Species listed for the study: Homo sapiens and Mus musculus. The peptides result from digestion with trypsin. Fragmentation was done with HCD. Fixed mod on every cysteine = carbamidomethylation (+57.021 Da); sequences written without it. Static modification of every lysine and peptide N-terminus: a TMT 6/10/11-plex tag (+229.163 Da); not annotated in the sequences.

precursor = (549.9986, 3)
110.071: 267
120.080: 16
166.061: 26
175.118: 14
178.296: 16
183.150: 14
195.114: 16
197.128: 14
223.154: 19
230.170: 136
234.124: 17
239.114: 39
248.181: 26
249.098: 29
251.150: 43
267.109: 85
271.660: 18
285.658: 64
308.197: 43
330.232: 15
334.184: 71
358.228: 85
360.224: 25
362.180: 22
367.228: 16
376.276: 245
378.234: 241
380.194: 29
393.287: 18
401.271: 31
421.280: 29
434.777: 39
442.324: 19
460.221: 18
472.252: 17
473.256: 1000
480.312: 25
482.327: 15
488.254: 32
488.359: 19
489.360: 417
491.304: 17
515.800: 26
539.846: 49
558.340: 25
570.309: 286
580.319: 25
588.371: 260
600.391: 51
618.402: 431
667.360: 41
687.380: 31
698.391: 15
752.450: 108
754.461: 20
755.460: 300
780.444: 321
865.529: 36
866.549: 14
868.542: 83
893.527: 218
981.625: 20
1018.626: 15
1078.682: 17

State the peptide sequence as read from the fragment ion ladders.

The precursor ion at m/z 549.9986 carries charge 3+, so its neutral mass is 1646.974 Da.

y ladder (C-terminus first), start = water + proton (19.018):
y1 376.276: +357.258 = K(+229.16)
y2 489.360: +113.084 = L/I
y3 618.402: +129.042 = E
y4 755.460: +137.058 = H
y5 868.542: +113.082 = L/I
y6 981.625: +113.083 = L/I
y7 1078.682: +97.057 = P
Last y ion to MH+: 569.30 = unidentified residues

Here is the b series, read from the N-terminus and starting from a proton (1.007):
b1 358.228: +357.221 = Q with the terminal +229.16
b2 473.256: +115.028 = D
b3 570.309: +97.053 = P
b4 667.360: +97.051 = P
b5 780.444: +113.084 = L/I
b6 893.527: +113.083 = L/I

matched_peptide = QDPPIIHELK; calculated_mass = 1646.976 Da. These steps cannot tell L from I.

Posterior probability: 99%
Matched peaks: immonium H 110.071; internal-PP 195.114; internal-IH-CO 223.154; whole tag 230.170; internal-HE-CO 239.114; internal-HE-H2O 249.098; internal-IH 251.150; internal-HE 267.109; internal-PPI 308.197; a1 330.232; b1 358.228; internal-IHE-H2O 362.180; y1 376.276; y4(2+) 378.234; internal-IHE 380.194; internal-PPII 421.280; y5(2+) 434.777; b2 473.256; y2 489.360; b7(2+) 515.800; y7(2+) 539.846; internal-PPIIH 558.340; b3 570.309; b8(2+) 580.319; y8(2+) 588.371; y3-H2O 600.391; y3 618.402; b4 667.360; internal-PPIIHE 687.380; a5 752.450; y4 755.460; b5 780.444; a6 865.529; y5 868.542; b6 893.527; y6 981.625; y7 1078.682